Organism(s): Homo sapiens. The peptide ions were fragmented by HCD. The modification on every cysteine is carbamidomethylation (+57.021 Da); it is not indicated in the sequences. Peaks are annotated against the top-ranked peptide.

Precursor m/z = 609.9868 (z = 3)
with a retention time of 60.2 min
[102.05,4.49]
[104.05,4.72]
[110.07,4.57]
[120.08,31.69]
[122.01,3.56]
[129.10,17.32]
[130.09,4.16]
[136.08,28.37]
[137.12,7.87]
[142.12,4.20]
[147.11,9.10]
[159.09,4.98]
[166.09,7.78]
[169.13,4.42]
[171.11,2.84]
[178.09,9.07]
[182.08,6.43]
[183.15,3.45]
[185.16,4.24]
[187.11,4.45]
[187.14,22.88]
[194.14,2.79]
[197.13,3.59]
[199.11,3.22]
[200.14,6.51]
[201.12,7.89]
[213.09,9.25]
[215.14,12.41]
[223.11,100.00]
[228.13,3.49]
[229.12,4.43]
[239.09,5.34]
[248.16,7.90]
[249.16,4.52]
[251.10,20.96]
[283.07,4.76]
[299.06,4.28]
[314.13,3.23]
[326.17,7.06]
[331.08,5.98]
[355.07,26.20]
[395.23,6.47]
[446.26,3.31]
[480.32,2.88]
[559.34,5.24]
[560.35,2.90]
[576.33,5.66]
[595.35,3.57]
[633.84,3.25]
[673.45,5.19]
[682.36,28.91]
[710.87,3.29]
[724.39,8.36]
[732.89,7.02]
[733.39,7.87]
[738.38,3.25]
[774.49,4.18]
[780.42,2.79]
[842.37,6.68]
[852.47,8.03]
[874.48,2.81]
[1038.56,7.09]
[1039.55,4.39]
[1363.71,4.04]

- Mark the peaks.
  m/z 147.11: y1
m/z 248.16: y2
m/z 395.23: y3
m/z 724.39: y6
m/z 852.47: y7
m/z 1038.56: y8
m/z 576.33: y9(2+)
m/z 633.84: y10(2+)
m/z 1363.71: y11
m/z 682.36: y11(2+)
m/z 732.89: y12(2+)
m/z 251.10: b2
m/z 129.10: y1-H2O
m/z 130.09: y1-NH3
m/z 780.42: y13-H2O(2+)
m/z 223.11: a2
m/z 171.11: internal TP-CO
m/z 187.14: internal LT-CO
m/z 197.13: internal LT-H2O
m/z 199.11: internal TP
m/z 201.12: internal TV
m/z 213.09: internal PD
m/z 215.14: internal LT
m/z 229.12: internal DL
m/z 314.13: internal TPD
m/z 326.17: internal PDL
m/z 102.05: immonium E
m/z 120.08: immonium F
m/z 136.08: immonium Y
m/z 159.09: immonium W
m/z 733.39: y12(2+)+i

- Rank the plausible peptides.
  SYLTPDLWKETVFTK (confidence 0.99)

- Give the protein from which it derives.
  Small ribosomal subunit protein uS5 (RPS2, P15880), residues 249 to 263.

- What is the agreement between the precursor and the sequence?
  Expected m/z 609.9891; deviation -3.8 ppm.